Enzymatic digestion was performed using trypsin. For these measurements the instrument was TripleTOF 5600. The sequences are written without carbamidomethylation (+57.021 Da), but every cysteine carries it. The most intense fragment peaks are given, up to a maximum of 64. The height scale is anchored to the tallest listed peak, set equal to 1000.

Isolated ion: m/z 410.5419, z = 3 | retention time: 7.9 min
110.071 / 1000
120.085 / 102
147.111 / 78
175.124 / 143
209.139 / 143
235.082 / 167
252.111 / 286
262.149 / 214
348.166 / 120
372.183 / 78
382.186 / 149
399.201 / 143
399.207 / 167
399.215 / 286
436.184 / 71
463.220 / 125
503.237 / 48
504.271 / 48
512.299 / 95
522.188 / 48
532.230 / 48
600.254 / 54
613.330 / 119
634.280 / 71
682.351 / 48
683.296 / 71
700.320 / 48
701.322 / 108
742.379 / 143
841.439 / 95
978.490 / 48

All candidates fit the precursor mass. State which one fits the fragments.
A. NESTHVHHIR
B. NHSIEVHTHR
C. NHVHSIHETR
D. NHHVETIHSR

The answer is D.

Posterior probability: 99%
Annotation:
y1 175.12
y2 262.15
y3 399.21
y4 512.30
y5 613.33
y6 742.38
y7 841.44
y8 978.49
b2 252.11
y3-17 382.19
b2-17 235.08
b5-17 600.25
b6-18 700.32
b6-17 701.32
internal HHVE 503.24
immonium H 110.07